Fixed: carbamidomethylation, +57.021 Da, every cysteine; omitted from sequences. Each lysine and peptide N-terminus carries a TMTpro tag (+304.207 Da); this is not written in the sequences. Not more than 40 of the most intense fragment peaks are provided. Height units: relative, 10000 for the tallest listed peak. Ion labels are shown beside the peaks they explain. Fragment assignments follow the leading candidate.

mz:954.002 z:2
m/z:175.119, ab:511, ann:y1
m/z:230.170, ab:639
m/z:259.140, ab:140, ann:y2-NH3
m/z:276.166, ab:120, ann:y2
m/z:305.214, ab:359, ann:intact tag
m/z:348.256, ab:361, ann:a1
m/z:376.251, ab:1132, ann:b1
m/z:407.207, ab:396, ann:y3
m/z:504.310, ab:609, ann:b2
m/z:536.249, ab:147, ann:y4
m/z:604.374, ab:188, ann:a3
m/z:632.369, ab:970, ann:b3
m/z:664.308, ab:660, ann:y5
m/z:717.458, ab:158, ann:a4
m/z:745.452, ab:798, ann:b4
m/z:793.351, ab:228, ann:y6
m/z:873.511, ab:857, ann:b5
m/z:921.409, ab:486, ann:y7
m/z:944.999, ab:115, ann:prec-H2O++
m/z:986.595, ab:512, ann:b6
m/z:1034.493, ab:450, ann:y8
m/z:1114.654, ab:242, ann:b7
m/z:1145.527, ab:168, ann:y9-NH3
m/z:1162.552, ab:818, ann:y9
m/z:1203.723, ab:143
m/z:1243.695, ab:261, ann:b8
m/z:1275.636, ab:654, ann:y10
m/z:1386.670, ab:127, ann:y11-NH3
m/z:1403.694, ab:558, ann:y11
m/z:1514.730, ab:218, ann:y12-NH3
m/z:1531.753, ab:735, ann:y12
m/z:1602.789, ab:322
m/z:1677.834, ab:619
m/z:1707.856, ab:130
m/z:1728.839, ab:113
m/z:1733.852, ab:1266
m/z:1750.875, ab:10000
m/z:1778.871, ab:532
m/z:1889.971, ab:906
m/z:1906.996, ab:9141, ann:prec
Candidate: AQQIQIQEQEMTR - high, 99%
Order not fixed by the main ion series: none

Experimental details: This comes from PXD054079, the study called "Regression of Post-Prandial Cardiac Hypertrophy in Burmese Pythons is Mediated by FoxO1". Sample from Python bivittatus. Proteins were subjected to digestion with trypsin. The mass spectrometer used for acquisition was Q Exactive HF-X. Peaks come from MaxQuant's processed lists, in which most multiply charged fragments are given as 1+.